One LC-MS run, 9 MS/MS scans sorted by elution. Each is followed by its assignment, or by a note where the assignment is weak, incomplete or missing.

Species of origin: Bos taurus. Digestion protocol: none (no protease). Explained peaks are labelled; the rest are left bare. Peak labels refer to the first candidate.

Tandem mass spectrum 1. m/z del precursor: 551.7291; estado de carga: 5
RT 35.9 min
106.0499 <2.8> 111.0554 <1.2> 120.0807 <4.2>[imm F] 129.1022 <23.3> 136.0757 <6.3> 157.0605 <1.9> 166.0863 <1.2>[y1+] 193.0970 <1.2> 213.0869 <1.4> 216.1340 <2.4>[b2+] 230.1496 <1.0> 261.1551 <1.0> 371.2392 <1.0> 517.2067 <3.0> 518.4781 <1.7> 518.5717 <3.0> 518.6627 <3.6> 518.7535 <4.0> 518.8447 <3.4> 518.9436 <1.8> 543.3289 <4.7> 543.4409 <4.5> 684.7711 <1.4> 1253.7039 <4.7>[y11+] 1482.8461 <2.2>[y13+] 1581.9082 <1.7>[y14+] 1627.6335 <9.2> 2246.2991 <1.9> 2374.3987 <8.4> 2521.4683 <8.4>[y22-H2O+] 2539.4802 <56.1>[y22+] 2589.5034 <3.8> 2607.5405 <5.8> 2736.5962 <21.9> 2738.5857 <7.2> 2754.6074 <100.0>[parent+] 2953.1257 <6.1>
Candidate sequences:
1. SKTVRFNVLKVTKAAGTKKQFQKF (60%)
2. another sequence or form (40%)
Measured neutral mass: 2753.609 Da

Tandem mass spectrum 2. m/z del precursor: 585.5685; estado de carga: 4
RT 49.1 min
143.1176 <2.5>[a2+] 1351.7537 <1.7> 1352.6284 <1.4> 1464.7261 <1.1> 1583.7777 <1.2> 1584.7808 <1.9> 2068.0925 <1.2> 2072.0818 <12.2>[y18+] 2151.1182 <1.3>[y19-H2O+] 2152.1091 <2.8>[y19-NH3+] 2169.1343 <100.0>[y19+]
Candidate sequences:
1. GIPPDQQRLIFAGKQLEDGRT (60%)
2. another sequence or form (40%)
Measured neutral mass: 2338.245 Da

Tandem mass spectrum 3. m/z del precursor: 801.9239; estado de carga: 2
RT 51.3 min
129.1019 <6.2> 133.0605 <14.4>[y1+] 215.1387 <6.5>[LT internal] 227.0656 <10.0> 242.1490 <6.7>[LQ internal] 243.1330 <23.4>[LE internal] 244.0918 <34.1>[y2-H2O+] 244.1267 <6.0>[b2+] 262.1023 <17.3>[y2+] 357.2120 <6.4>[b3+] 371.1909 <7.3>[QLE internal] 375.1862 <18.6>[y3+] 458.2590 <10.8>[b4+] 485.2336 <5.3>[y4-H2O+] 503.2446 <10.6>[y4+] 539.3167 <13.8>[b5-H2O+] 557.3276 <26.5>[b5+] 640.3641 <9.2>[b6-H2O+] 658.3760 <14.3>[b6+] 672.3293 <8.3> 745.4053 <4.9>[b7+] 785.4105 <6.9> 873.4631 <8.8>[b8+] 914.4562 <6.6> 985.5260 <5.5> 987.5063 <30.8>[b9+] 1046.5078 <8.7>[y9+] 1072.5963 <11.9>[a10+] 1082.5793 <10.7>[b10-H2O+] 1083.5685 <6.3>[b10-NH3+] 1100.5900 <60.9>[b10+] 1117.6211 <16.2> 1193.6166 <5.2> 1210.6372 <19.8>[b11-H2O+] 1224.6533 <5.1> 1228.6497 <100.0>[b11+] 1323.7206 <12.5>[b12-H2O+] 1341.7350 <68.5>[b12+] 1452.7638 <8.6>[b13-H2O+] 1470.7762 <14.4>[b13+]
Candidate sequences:
1. DKLTVTSQNLQLEN (99%)
Chemical formula: C67H115N19O26; Precursor error: +4.5 ppm; Backbone bonds with an ion: 12 of 13; Measured neutral mass: 1601.833 Da; Order not fixed by the main ion series: D1-K2

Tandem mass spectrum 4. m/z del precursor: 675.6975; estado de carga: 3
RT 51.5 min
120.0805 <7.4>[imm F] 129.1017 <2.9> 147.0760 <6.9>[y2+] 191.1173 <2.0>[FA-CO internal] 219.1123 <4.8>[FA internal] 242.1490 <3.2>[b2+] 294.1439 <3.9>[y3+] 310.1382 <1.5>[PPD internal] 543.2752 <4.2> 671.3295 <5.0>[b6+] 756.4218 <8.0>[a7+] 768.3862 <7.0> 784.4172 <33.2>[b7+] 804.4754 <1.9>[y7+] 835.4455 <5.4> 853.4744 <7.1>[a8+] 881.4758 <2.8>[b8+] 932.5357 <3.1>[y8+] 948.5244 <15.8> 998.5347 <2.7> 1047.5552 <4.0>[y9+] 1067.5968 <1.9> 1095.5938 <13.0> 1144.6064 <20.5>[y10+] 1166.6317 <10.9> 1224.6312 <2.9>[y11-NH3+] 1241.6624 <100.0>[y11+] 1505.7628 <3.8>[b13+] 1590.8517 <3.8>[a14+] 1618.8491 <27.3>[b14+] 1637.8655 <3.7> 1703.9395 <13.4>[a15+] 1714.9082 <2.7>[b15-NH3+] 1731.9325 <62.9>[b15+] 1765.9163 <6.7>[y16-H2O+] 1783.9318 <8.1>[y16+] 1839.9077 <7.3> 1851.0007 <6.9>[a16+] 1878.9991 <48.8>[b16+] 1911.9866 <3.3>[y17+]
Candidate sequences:
1. IQDKEGIPPDQQRLIFAG (99%)
Chemical formula: C90H145N25O28; Precursor error: +0.8 ppm; Backbone bonds with an ion: 12 of 17; Measured neutral mass: 2024.071 Da; Order not fixed by the main ion series: D3-G6, Q12-R13, A17-G18

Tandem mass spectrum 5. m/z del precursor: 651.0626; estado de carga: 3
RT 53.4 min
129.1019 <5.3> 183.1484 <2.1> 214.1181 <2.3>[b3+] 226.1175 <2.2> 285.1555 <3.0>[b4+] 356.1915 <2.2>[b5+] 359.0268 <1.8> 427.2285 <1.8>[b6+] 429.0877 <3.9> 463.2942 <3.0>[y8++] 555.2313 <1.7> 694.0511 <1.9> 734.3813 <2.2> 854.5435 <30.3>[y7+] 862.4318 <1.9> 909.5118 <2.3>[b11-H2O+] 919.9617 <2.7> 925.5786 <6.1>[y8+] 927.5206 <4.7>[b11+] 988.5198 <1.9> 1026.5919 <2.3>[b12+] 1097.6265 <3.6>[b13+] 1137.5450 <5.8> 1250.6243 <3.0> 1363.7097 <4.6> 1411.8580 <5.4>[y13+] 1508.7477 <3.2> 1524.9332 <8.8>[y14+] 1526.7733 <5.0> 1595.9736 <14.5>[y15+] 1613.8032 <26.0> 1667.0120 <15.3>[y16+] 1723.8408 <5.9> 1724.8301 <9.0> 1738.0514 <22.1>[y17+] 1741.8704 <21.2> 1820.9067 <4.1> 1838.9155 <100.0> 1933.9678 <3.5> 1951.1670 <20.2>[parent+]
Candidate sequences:
1. GGVAAAISKTAVAPIERVKL (90%)
Chemical formula: C87H155N25O25; Precursor error: +1.7 ppm; Backbone bonds with an ion: 8 of 19; Measured neutral mass: 1950.166 Da; Order not fixed by the main ion series: G1-V3, S8-A11, P14-L20

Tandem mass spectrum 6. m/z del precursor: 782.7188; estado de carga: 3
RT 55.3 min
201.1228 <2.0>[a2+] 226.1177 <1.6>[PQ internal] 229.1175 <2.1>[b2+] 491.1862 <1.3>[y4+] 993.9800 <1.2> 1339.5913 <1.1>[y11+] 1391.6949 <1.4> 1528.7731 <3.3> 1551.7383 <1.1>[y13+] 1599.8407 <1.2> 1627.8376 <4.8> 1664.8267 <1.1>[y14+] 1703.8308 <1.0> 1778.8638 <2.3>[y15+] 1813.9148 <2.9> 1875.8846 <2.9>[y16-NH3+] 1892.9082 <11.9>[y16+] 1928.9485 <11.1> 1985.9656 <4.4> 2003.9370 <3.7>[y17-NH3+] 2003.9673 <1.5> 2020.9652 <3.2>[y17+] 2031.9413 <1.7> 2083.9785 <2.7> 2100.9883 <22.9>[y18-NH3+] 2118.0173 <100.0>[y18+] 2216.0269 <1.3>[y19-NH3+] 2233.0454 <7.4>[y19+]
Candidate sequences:
1. LDPQNNLVIFHRGDHVWDGN (90%)
Chemical formula: C104H152N32O31; Precursor error: +1.9 ppm; Backbone bonds with an ion: 9 of 19; Protein match: Peptidyl-glycine alpha-amidating monooxygenase (PAM, P10731); Measured neutral mass: 2345.135 Da; Order not fixed by the main ion series: V8-I9, F10-V16, W17-N20

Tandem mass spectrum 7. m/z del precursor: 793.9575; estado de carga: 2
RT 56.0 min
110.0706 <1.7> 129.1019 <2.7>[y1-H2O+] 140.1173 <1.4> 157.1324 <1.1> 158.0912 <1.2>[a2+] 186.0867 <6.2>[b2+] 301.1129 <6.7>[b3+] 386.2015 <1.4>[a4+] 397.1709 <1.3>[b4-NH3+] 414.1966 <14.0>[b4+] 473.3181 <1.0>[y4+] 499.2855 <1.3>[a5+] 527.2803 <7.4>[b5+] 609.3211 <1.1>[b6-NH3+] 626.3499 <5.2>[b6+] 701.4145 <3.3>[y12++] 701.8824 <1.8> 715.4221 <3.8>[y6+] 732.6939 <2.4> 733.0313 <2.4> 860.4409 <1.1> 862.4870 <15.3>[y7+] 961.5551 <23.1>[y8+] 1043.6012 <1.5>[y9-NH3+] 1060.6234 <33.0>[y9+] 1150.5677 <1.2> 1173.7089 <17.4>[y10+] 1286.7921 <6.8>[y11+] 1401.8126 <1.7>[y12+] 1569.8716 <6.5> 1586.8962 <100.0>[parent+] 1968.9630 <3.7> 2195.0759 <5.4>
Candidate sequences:
1. NADLIVVFQNGRIK (99%)
Chemical formula: C71H119N21O20; Precursor error: +4.0 ppm; Backbone bonds with an ion: 8 of 13; Protein match: ATP binding cassette subfamily B member 1 (ABCB1, A0A3Q1MAB2); Measured neutral mass: 1585.900 Da; Order not fixed by the main ion series: N1-A2, Q9-N10, G11-K14

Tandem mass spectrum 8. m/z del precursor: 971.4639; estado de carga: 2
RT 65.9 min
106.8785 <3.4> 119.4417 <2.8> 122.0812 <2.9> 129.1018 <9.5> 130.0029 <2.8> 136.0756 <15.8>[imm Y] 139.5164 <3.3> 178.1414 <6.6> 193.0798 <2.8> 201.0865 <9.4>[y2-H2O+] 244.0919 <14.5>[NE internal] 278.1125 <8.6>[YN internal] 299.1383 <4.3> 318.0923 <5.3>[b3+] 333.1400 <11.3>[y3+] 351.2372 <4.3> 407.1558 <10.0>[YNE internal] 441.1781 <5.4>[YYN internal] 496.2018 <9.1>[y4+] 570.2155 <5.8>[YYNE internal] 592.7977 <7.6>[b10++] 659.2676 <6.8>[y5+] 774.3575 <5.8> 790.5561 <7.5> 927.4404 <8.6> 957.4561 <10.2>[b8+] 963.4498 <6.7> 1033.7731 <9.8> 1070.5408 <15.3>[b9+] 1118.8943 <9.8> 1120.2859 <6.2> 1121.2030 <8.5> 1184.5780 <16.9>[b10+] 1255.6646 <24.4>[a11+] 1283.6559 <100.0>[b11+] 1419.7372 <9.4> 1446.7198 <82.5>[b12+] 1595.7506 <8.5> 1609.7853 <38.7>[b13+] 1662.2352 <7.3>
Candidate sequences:
1. DSDLQLERINVYYNEA (90%)
Chemical formula: C84H128N22O31; Precursor error: +0.9 ppm; Backbone bonds with an ion: 7 of 15; Measured neutral mass: 1940.913 Da; Order not fixed by the main ion series: D1-D3, L4-R8, N14-A16

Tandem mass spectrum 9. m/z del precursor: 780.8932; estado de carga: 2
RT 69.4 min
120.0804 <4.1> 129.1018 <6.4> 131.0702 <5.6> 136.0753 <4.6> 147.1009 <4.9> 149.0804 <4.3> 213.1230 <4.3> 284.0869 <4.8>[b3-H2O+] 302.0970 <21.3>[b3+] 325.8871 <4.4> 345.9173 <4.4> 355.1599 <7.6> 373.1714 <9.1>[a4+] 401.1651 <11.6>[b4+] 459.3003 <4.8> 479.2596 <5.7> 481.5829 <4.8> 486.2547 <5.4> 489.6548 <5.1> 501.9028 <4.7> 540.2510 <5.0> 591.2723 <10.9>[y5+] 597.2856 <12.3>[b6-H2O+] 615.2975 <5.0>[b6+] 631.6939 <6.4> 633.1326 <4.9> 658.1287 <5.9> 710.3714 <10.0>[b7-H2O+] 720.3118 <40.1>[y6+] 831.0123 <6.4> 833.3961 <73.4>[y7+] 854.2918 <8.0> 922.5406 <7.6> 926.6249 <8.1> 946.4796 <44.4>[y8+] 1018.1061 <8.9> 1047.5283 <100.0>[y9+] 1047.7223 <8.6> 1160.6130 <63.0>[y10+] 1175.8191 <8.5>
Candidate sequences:
1. EGDVLTLLESEREA (99%)
Chemical formula: C65H109N17O27; Precursor error: +2.5 ppm; Backbone bonds with an ion: 7 of 13; Measured neutral mass: 1559.772 Da; Order not fixed by the main ion series: E1-D3, S10-A14